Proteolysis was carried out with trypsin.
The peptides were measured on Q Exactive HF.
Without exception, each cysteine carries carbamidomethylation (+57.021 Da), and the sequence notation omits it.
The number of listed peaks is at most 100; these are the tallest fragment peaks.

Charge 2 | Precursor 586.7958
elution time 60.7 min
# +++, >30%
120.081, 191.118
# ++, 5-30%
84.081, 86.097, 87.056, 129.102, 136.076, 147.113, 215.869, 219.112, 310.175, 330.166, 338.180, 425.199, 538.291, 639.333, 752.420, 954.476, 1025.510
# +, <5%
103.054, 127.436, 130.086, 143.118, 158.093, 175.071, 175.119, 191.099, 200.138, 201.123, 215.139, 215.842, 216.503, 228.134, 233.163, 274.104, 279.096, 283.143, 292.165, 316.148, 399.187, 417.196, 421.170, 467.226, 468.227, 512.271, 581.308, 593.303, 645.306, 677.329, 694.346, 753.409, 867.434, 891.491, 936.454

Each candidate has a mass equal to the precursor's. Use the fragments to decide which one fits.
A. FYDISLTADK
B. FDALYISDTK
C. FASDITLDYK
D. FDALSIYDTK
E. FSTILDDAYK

FASDITLDYK, choice C. Per candidate, the matched b and y ions number 2 for A, 2 for B, 11 for C, 3 for D and 3 for E.

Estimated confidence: very strong
Labelled peaks: imm. K-NH3 (84.081) | imm. L/I (86.097) | imm. F (120.081) | y1-H2O (129.102) | y1-NH3 (130.086) | imm. Y (136.076) | y1 (147.113) | a2 (191.118) | internal IT (215.139) | b2 (219.112) | internal ASD (274.104) | internal DY (279.096) | y2-H2O (292.165) | y2 (310.175) | internal SDI (316.148) | internal DIT (330.166) | internal SDIT (417.196) | b4 (421.170) | y3 (425.199) | y4 (538.291) | y5 (639.333) | y6 (752.420) | y7 (867.434) | y8-H2O (936.454) | y8 (954.476) | y9 (1025.510)